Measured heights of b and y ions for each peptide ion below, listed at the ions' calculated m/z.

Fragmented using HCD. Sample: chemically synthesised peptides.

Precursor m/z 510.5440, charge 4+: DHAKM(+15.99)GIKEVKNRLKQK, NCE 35
{147.113, 423} (y1)
{253.093, 999} (b2)
{275.171, 58} (y2)
{324.130, 192} (b3)
{385.187, 38} (b7++)
{424.270, 58} (y10+++)
{449.234, 38} (b8++)
{452.225, 38} (b4)
{457.798, 38} (y7++)
{480.972, 38} (y12+++)
{507.333, 115} (y8++)
{513.755, 38} (b9++)
{529.984, 58} (y13+++)
{571.854, 211} (y9++)
{572.682, 135} (y14+++)
{589.002, 96} (b15+++)
{596.361, 480} (y15+++)
{631.688, 115} (b16+++)
{635.901, 192} (y10++)
{720.954, 58} (y12++)
{786.494, 19} (y6)
{794.472, 77} (y13++)

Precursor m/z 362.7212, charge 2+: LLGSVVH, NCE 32
{156.077, 999} (y1)
{227.175, 60} (b2)
{255.145, 340} (y2)
{354.214, 40} (y3)
{441.246, 30} (y4)
{498.267, 290} (y5)
{611.351, 100} (y6)

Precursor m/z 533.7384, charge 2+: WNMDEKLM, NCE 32
{150.058, 999} (y1)
{263.142, 340} (y2)
{301.130, 330} (b2)
{391.237, 250} (y3)
{432.170, 50} (b3)
{520.280, 260} (y4)
{547.197, 20} (b4)
{635.307, 260} (y5)
{676.240, 30} (b5)
{766.347, 280} (y6)
{804.334, 20} (b6)
{880.390, 310} (y7)

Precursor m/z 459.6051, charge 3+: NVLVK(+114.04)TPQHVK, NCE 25
{147.113, 50} (y1)
{214.119, 220} (b2)
{246.181, 20} (y2)
{304.679, 20} (y5++)
{327.203, 50} (b3)
{355.203, 20} (y6++)
{383.240, 30} (y3)
{476.272, 260} (y7++)
{525.806, 280} (y8++)
{582.348, 999} (y9++)
{608.352, 260} (y5)
{615.851, 10} (b10++)
{631.883, 90} (y10++)
{709.399, 190} (y6)
{951.537, 120} (y7)

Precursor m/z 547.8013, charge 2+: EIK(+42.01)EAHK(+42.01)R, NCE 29
{175.119, 160} (y1)
{243.134, 70} (b2)
{277.164, 20} (y4++)
{341.685, 30} (y5++)
{345.224, 240} (y2)
{413.239, 130} (b3)
{426.738, 999} (y6++)
{482.283, 430} (y3)
{483.280, 260} (y7++)
{542.282, 40} (b4)
{553.320, 649} (y4)
{613.319, 20} (b5)
{682.363, 809} (y5)
{750.378, 40} (b6)
{852.469, 500} (y6)
{920.484, 30} (b7)

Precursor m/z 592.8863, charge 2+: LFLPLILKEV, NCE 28
{118.086, 20} (y1)
{247.129, 20} (y2)
{261.160, 999} (b2)
{374.244, 120} (b3)
{375.224, 120} (y3)
{406.268, 360} (y7++)
{462.810, 170} (y8++)
{471.297, 20} (b4)
{488.308, 110} (y4)
{584.381, 40} (b5)
{601.392, 90} (y5)
{697.465, 40} (b6)
{714.476, 60} (y6)
{810.549, 10} (b7)
{811.529, 799} (y7)
{924.613, 200} (y8)
{1067.686, 20} (b9)
{1071.681, 30} (y9)

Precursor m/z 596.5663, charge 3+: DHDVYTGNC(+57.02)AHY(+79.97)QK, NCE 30
{147.113, 170} (y1)
{253.093, 999} (b2)
{328.134, 120} (y4++)
{368.120, 470} (b3)
{443.668, 100} (y6++)
{467.188, 400} (b4)
{500.689, 60} (y7++)
{518.201, 270} (y3)
{529.200, 170} (y8++)
{579.724, 420} (y9++)
{630.252, 170} (b5)
{655.260, 360} (y4)
{661.255, 400} (y10++)
{710.789, 160} (y11++)
{726.297, 220} (y5)
{731.299, 40} (b6)
{757.264, 60} (b12++)
{768.303, 430} (y12++)
{886.328, 140} (y6)
{902.364, 50} (b8)
{1057.392, 160} (y8)
{1158.440, 120} (y9)

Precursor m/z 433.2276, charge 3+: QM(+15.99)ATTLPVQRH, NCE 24
{156.077, 60} (y1)
{220.622, 10} (y3++)
{276.101, 40} (b2)
{312.178, 40} (y2)
{318.682, 999} (y5++)
{347.138, 20} (b3)
{375.224, 90} (y6++)
{425.748, 70} (y7++)
{440.236, 260} (y3)
{448.186, 20} (b4)
{476.272, 150} (y8++)
{511.791, 300} (y9++)
{539.305, 160} (y4)
{549.234, 150} (b5)
{571.803, 10} (b10++)
{585.308, 40} (y10++)
{636.358, 799} (y5)
{662.318, 90} (b6)

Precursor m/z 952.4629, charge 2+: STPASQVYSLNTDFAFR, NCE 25
{175.119, 30} (y1)
{189.087, 20} (b2)
{322.187, 20} (y2)
{393.224, 20} (y3)
{540.293, 80} (y4)
{655.320, 30} (y5)
{671.336, 70} (b7)
{756.367, 60} (y6)
{834.399, 20} (b8)
{858.423, 999} (y15++)
{870.410, 170} (y7)
{921.431, 30} (b9)
{983.495, 90} (y8)
{1070.526, 280} (y9)
{1233.590, 490} (y10)
{1332.658, 190} (y11)
{1460.717, 60} (y12)
{1547.749, 90} (y13)